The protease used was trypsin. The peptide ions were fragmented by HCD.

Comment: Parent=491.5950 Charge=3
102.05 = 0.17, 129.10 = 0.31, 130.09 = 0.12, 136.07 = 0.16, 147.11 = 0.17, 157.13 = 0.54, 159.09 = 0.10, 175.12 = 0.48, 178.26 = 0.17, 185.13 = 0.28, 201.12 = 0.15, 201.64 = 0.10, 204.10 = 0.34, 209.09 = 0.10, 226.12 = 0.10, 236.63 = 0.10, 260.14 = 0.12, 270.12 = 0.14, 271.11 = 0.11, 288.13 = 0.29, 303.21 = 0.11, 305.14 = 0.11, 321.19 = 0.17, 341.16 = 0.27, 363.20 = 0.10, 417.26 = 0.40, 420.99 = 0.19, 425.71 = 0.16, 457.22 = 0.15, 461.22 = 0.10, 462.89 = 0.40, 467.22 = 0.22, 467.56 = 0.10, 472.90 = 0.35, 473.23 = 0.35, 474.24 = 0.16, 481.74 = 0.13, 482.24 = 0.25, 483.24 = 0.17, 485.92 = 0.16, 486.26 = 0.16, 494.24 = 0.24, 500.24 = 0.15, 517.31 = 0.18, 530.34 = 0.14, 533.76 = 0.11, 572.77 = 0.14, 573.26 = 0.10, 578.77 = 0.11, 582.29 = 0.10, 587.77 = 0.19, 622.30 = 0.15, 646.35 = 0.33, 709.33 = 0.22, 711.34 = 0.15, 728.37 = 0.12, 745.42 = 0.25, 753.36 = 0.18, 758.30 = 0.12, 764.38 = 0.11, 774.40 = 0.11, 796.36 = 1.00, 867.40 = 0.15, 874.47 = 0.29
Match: no peptide assigned
Measured neutral mass: 1471.763 Da